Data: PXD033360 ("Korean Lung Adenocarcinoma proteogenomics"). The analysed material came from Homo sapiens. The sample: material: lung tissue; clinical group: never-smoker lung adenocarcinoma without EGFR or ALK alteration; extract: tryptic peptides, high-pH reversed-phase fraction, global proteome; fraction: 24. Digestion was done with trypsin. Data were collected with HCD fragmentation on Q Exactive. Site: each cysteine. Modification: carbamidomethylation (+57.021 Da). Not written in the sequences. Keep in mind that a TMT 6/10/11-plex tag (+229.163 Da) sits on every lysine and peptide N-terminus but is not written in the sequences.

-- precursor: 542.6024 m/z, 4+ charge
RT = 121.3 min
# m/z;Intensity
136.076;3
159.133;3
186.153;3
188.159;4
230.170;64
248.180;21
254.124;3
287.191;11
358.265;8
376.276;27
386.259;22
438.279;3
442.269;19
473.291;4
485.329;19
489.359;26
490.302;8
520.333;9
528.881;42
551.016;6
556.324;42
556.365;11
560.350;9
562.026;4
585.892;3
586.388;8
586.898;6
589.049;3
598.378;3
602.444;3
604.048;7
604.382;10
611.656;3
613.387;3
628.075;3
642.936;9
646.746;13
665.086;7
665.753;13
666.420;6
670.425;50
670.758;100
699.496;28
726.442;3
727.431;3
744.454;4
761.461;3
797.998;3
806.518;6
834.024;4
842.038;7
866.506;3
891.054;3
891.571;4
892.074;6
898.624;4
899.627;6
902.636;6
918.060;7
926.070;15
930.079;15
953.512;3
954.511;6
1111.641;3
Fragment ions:
intact tag: 230.17
y5++: 528.88
b10++: 556.32
y4: 699.50
y1: 376.28
y2: 489.36
b2: 386.26
b8++: 442.27
b3: 485.33
b4: 556.37
b1: 287.19
b13+++: 560.35
y7++: 642.94
b11+++: 490.30
a2: 358.27
y6++: 586.39
y12++: 842.04
y13++ isotope: 892.07
y11++: 806.52
int. DK: 473.29
y13++: 891.57
y3: 602.44
b5: 613.39
b10: 1111.64
y11-NH3++: 798.00
b11-NH3++: 726.44
b8-NH3: 866.51
b7: 727.43
Proposed peptides:
- GVVAGGGRIDKPILK: 0.99
Modified residues: only the fixed ones
Formula: C90[13C]12H178N23[15N]3O24
Matched intensity: 53%
Cleavages seen: 13 of 14
From protein: Large ribosomal subunit protein uL2 (RPL8, P62917)
Protein positions: 167-181
Neutral mass: 2166.380 Da
Cleavage: one end was not made by the enzyme
Order taken from the database: none